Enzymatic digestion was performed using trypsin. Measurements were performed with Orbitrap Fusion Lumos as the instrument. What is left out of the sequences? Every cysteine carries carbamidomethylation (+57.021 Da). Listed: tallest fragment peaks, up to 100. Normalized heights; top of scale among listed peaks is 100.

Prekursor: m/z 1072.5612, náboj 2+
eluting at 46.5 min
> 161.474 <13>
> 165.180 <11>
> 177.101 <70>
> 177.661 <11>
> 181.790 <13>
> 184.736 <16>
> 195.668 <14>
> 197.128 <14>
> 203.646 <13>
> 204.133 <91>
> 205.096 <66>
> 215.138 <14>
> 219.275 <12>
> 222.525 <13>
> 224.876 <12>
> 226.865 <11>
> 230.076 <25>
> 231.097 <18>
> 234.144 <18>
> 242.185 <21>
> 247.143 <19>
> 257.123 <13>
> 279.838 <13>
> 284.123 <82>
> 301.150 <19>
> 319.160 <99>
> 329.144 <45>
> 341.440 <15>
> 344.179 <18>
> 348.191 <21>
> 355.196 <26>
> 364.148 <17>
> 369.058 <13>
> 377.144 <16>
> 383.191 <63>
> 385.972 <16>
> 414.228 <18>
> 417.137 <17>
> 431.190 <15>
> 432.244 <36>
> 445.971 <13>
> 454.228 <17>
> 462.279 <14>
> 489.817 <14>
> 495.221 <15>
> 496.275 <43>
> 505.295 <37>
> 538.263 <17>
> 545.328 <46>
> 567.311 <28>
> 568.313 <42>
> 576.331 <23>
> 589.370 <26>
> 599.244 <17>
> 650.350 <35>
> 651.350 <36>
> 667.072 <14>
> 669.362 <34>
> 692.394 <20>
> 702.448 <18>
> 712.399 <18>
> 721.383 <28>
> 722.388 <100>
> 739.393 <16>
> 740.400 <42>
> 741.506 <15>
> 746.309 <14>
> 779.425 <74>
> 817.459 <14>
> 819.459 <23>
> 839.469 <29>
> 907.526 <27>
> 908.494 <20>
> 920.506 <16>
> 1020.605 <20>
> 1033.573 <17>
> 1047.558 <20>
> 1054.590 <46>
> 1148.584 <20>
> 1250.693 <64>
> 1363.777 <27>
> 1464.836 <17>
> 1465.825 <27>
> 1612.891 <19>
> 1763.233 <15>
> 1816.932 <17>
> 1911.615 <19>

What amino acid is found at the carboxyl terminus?
K = lysine.

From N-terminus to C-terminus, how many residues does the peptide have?
Its length is 19 residues.

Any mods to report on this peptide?
No.

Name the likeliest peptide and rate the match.
GFVNDFTLTELKSFLIDGK
Certainty: 99%
Competing matches: n/a

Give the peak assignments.
177.10 (a2), 204.13 (y2), 205.10 (b2), 301.15 (y3-H2O), 319.16 (y3), 329.14 (int. VND), 344.18 (int. LTE), 348.19 (int. SFL), 364.15 (int. DFT), 377.14 (int. NDF), 414.23 (y4-H2O), 432.24 (y4), 545.33 (y5), 692.39 (y6), 779.43 (y7), 907.53 (y8), 1020.61 (y9), 1250.69 (y11), 1363.78 (y12), 1464.84 (y13)

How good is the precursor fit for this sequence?
We calculate m/z 1072.5673, so the error is -5.7 ppm.

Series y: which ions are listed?
y2, y3, y4, y5, y6, y7, y8, y9, y11, y12 and y13.

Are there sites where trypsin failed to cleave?
Missed cleavages: 1; C-terminal to K12.